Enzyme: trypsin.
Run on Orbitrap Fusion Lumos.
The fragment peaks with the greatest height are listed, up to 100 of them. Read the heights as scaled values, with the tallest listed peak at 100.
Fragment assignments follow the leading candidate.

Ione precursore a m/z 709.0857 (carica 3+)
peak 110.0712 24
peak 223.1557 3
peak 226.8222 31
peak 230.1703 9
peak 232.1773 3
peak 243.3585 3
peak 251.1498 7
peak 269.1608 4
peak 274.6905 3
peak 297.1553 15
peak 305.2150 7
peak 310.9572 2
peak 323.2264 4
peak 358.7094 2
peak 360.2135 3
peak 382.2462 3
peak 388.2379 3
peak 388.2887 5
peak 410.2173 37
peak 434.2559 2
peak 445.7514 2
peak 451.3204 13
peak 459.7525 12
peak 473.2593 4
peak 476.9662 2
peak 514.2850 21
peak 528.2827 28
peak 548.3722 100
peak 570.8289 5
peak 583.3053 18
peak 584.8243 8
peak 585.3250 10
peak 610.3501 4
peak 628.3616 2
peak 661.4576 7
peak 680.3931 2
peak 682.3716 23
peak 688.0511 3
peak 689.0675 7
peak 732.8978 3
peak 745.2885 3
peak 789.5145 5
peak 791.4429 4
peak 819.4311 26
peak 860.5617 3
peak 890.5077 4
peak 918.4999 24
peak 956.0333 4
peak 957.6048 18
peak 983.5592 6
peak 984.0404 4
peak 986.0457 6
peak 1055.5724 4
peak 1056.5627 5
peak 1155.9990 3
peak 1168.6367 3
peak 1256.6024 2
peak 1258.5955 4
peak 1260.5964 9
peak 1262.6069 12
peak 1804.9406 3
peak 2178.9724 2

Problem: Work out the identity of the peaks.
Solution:
mz,ion
451.3204,y1
548.3722,y2
274.6905,y2++
661.4576,y3
789.5145,y5
957.6048,y7
583.3053,b2
682.3716,b3
819.4311,b4
410.2173,b4++
918.4999,b5
459.7525,b5++
528.2827,b6++
1168.6367,b7
584.8243,b7++
732.8978,b11++
890.5077,a5
223.1557,int HL-CO
251.1498,int HL
297.1553,int PAGA
473.2593,int VHVH
110.0712,imm(H)
305.2150,whole tag
585.3250,b7++ iso1

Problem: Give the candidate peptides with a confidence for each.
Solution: [TMTpro]-YDVHVHLPAGAIPK[TMTpro], probability 0.99

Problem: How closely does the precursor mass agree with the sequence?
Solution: Calculated m/z: 709.0853; error: +0.6 ppm.

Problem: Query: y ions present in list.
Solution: y1, y2, y3, y5 and y7.

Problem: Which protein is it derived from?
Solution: Lon protease 2 (lon2, Q6MGP8), residues 667 to 680.

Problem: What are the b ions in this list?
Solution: b2, b3, b4, b5, b6, b7 and b11.